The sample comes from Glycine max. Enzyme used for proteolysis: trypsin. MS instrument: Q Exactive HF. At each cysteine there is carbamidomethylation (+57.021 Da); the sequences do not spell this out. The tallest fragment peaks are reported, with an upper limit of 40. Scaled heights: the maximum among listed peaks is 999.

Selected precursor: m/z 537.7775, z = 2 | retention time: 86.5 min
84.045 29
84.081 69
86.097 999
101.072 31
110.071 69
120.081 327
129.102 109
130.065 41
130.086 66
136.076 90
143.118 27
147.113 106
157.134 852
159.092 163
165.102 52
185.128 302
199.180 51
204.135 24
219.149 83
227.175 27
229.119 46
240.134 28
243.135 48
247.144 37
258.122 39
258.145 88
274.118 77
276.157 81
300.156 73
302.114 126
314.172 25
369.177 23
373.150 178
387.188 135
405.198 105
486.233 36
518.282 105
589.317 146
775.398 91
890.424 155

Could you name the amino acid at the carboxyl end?
K, that is, lysine.

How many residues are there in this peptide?
9 amino acid residues.

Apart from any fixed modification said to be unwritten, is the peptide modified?
Nope.

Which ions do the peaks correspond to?
147.113 is y1+, 276.157 is y2+, 405.198 is y3+, 518.282 is y4+, 589.317 is y5+, 775.398 is y6+, 890.424 is y7+, 185.128 is b2+, 300.156 is b3+, 486.233 is b4+, 129.102 is y1-H2O+, 130.086 is y1-NH3+, 258.145 is y2-H2O+, 387.188 is y3-H2O+, 157.134 is a2+, 229.119 is internal LD, 243.135 is internal IE, 258.122 is internal WA, 274.118 is internal DW-CO, 302.114 is internal DW, 314.172 is internal AIE, 373.150 is internal DWA, 84.045 is immonium E-H2O, 84.081 is immonium K-NH3, 86.097 is immonium L/I, 159.092 is immonium W

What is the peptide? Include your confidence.
- ALDWAIEEK	high